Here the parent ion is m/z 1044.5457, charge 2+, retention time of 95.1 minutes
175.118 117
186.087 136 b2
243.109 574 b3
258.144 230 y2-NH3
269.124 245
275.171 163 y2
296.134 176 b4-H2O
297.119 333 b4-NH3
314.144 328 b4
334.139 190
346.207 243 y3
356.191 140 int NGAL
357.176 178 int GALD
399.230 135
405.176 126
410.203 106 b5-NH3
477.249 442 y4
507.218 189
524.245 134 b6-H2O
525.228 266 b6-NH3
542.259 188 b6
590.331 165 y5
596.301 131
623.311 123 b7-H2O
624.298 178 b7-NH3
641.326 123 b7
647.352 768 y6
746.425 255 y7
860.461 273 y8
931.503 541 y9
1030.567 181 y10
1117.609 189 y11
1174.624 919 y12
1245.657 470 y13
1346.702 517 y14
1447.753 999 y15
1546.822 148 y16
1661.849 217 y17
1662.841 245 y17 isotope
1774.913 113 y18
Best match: ANGALDVTTAGSVANVGLMAQK 0.99
Theoretical neutral mass: 2087.0681 Da
Error: +4.2 ppm
Intensity explained: 90%
Cleavages seen: 19 of 21
Source protein: Isocitrate dehydrogenase [NADP] (icd, Q5LKR6)
Residues: 395-416
Taxon: Ruegeria pomeroyi
Neutral mass: 2087.077 Da

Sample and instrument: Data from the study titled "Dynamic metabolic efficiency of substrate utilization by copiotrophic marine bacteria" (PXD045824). The study covers Alteromonas macleodii and Ruegeria pomeroyi DSS-3. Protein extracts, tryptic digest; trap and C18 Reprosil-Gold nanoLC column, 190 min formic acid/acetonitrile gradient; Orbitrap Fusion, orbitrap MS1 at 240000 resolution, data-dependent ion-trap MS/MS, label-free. Sample details: strain: DSS-3; material: cells; medium: acetate. The protein sample was treated with trypsin for digestion. Tandem mass spectra were obtained on Orbitrap Fusion.